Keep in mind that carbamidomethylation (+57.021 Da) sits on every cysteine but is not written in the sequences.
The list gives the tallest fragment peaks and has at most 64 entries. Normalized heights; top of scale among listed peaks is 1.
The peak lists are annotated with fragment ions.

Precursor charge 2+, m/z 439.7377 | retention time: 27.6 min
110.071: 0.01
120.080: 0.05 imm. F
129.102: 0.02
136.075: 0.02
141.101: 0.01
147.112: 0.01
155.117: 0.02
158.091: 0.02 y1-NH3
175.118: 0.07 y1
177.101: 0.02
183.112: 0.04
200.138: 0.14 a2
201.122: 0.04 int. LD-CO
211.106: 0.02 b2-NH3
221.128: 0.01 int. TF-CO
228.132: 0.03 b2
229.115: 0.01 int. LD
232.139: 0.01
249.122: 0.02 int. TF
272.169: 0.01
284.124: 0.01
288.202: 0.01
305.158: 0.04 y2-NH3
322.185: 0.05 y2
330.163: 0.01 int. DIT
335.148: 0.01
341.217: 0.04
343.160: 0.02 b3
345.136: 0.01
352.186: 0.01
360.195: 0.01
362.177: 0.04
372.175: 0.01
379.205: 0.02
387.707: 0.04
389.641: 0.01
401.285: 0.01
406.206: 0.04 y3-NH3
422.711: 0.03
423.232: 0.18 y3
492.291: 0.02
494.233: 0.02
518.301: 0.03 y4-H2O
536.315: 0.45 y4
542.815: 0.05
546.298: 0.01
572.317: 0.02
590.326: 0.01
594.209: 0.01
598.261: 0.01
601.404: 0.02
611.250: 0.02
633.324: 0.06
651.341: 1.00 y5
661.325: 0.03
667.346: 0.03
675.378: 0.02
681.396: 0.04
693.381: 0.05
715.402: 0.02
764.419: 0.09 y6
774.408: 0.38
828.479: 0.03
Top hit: NLDITFR (99%)
PTMs: none; Formula: C39H63N11O12; Precursor error: -5.6 ppm; Intensity explained: 64%; Backbone bonds with an ion: 6 of 6; Observed mass: 877.461 Da; Order not shown by the fragments: none

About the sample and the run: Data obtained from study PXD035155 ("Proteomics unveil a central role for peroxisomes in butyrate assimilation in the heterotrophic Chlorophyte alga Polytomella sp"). Material from Polytomella sp. SAG 198.80 was analysed. Sample details: strain: SAG 198.80; material: cells; medium: HAP medium with acetate (1 gC/L); time: exponential growth phase. Proteins were cut into peptides with trypsin. Acquisition instrument: Q Exactive HF.